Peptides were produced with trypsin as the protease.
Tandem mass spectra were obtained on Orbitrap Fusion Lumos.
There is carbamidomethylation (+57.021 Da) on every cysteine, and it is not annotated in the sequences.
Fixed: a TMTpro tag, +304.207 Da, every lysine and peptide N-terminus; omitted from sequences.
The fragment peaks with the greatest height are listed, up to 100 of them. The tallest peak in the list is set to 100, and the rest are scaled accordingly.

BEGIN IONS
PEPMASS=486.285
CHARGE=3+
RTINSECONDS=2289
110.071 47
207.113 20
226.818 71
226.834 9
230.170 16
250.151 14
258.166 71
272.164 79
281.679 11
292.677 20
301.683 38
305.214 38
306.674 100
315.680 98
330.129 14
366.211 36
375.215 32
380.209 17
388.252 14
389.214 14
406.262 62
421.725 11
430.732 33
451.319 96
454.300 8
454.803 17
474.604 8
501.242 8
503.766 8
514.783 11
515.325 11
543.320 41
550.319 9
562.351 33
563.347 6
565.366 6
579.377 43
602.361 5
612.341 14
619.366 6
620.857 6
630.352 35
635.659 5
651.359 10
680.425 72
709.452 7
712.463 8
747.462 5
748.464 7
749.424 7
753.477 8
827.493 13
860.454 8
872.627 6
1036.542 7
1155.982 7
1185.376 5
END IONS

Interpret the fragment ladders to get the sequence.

The precursor sits at m/z 486.285 with charge 3+, so the neutral mass is 1455.833 Da.

y series, read from the C-terminus, starting from water plus a proton (19.018):
y1 451.319: +432.301 = K(+304.21)
y2 579.377: +128.058 = Q
y3 680.425: +101.048 = T
y4 827.493: +147.068 = F
What is left from the last y ion to MH+: 629.35 = a gap, left open

For the b series, read from the N-terminus and start from a proton (1.007):
b1 406.262: +405.255 = T with the terminal +304.21
b2 543.320: +137.058 = H
b3 630.352: +87.032 = S

Answer: the peptide is THSFTQK, with calculated mass 1455.833 Da.

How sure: 0.99
Fragment assignments:
110.071: imm(H)
272.164: b2²⁺
281.679: y2-NH3²⁺
305.214: cleaved tag
306.674: b3-H2O²⁺
315.680: b3²⁺
380.209: b4-H2O²⁺
389.214: b4²⁺
406.262: b1
430.732: b5-H2O²⁺
451.319: y1
503.766: b6²⁺
515.325: a2
543.320: b2
562.351: y2-NH3
579.377: y2
602.361: a3
612.341: b3-H2O
630.352: b3
680.425: y3
827.493: y4
860.454: b5-H2O